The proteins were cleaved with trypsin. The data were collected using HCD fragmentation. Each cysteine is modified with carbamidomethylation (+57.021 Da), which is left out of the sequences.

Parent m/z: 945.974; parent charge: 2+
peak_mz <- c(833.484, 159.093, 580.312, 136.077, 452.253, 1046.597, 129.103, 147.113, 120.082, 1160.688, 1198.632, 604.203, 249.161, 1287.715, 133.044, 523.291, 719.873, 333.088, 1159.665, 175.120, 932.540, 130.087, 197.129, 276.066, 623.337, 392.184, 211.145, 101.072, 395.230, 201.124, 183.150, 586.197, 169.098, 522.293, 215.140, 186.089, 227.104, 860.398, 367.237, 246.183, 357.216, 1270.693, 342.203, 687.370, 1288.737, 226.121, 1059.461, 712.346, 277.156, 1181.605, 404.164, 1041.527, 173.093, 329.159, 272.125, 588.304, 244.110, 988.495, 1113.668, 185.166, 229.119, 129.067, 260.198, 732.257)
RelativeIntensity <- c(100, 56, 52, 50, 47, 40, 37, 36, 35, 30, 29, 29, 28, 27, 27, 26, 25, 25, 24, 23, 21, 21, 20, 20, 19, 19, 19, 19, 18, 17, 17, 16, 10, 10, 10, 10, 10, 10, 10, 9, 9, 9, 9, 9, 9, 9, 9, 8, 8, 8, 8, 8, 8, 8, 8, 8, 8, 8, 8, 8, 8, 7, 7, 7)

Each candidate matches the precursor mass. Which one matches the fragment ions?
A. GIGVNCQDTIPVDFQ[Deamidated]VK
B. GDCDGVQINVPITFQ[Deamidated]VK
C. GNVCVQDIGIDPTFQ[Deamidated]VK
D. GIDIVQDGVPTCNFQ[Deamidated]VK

Pick B, GDCDGVQINVPITFQ[Deamidated]VK. b and y ions matched in the spectrum: 3 for A, 12 for B, 4 for C and 3 for D.

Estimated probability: 99%
Peaks accounted for: imm(Q) (101.072), imm(F) (120.082), y1-H2O (129.103), y1-NH3 (130.087), imm(C(cam)) (133.044), y1 (147.113), y2 (246.183), int. DGV (272.125), b3 (333.088), y3-H2O (357.216), y4 (522.293), b6-H2O (586.197), int. PITFQ[Deamidated] (588.304), b6 (604.203), y5 (623.337), int. PITFQ[Deamidated]V (687.370), b7 (732.257), y7 (833.484), y8 (932.540), y9 (1046.597), y10 (1159.665), y11-NH3 (1270.693), y11 (1287.715)